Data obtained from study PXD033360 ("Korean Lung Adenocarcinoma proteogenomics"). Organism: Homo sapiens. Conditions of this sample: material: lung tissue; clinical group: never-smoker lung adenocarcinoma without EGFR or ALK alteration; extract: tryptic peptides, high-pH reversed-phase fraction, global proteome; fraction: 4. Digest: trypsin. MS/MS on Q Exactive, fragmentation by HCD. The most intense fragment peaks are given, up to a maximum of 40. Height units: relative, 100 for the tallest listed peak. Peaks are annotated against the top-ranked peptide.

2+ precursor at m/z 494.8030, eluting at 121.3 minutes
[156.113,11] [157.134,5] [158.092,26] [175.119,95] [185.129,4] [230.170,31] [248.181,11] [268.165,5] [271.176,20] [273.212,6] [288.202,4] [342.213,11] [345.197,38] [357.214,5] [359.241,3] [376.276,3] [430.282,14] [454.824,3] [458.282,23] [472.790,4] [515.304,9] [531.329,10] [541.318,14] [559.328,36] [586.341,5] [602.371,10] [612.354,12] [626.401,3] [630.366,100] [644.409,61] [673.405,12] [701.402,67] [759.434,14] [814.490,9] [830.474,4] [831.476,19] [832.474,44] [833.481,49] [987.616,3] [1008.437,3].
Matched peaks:
mz,ion
157.13,internal AL-CO
158.09,y1-NH3
175.12,y1
185.13,internal AL
230.17,tag ion
271.18,y2-NH3
288.20,y2
342.21,y3-NH3
345.20,b1
357.21,internal LTAA
359.24,y3
458.28,b2
531.33,y5
541.32,b3-H2O
559.33,b3
602.37,a4
612.35,b4-H2O
626.40,y6-H2O
630.37,b4
644.41,y6
673.41,a5
701.40,b5
814.49,b6
Call: (+229.16)-DLTAALR
Chance of being right: 99%
Modifications: a TMT 6/10/11-plex tag on the N-terminus; Chemical formula: C40[13C]4H78N11[15N]O13; Calculated monoisotopic mass: 987.5916 Da; Share of listed intensity explained: 74%; Backbone bonds with an ion: 6 of 6; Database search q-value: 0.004; Neutral mass: 987.591 Da; Peptide ends: one end was not made by the enzyme; Residues the ladder does not order: none